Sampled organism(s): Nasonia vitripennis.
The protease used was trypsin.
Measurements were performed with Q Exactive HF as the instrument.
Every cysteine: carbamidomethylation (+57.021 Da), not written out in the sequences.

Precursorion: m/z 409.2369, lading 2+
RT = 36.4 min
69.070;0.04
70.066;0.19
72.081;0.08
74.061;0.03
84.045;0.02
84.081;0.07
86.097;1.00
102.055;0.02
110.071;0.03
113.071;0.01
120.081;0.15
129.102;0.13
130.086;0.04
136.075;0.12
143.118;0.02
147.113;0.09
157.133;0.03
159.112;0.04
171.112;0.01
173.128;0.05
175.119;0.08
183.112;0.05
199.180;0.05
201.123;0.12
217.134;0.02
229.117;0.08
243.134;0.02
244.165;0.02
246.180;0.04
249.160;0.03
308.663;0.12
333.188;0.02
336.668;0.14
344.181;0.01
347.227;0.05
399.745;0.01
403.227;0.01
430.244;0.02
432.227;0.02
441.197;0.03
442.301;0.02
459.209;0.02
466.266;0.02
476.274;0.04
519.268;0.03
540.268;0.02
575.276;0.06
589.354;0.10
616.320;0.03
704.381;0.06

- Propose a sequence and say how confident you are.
  IDIETVK
Certainty: 99%

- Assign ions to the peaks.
  72.081 immonium V
74.061 immonium T
84.045 immonium E-H2O
84.081 immonium K-NH3
86.097 immonium L/I
102.055 immonium E
129.102 y1-H2O
130.086 y1-NH3
147.113 y1
201.123 a2
229.117 b2
243.134 int(IE)
246.180 y2
344.181 y6-NH3(2+)
347.227 y3
459.209 int(DIET)
476.274 y4
589.354 y5
704.381 y6

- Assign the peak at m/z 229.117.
  The signal at m/z 229.117 is annotated b2: the first 2 residues (ID), charge 1+.

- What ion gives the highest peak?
  The annotation at m/z 86.097 is immonium L/I, which stands for the immonium ion of leucine or isoleucine.